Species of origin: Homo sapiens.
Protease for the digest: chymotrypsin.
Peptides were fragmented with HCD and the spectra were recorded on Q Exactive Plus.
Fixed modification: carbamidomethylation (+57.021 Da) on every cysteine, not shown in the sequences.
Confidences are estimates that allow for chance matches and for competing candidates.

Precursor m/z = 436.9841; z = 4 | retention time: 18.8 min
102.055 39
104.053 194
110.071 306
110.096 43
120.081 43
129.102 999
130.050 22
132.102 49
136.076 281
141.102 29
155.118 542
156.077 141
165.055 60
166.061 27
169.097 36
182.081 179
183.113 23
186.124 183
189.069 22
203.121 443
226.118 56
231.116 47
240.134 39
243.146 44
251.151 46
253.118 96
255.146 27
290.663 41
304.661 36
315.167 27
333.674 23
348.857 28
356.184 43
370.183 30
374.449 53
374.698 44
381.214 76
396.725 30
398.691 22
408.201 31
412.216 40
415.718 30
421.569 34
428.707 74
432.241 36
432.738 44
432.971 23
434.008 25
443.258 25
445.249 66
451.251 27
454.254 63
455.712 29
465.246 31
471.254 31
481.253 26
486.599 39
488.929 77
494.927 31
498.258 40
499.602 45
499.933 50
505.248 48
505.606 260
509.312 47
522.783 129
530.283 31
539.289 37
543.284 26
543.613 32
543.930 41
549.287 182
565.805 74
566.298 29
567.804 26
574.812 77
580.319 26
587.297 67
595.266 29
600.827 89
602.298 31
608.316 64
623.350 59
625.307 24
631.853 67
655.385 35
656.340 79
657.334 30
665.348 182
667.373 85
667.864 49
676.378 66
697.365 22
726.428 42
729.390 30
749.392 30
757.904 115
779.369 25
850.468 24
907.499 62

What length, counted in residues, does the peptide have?
Peptide length = 17 residues.

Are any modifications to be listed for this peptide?
No, nothing to report.

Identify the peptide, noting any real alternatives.
VMGKEGVHGGGLNKKAY (confidence 0.99)

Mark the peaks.
182.081: y1 +Y | 253.118: y2 +A | 381.214: y3 +K | 509.312: y4 +K | 623.350: y5 +N | 907.499: y9 | 454.254: y9++ | 522.783: y10++ +H | 348.857: y10+++ | 600.827: y12++ +GV | 665.348: y13++ +E | 729.390: y14++ +K | 486.599: y14+++ | 757.904: y15++ +G | 505.606: y15+++ | 549.287: y16+++ +M | 412.216: y16++++ | 231.116: b2 +VM | 602.298: b6 | 505.248: b11++ | 656.340: y13-H2O++ | 749.392: y15-NH3++ | 203.121: a2 | 186.124: GK internal | 189.069: MG internal | 243.146: NK internal | 315.167: GKE internal | 102.055: imm(E) | 104.053: imm(M) | 110.071: imm(H) | 136.076: imm(Y)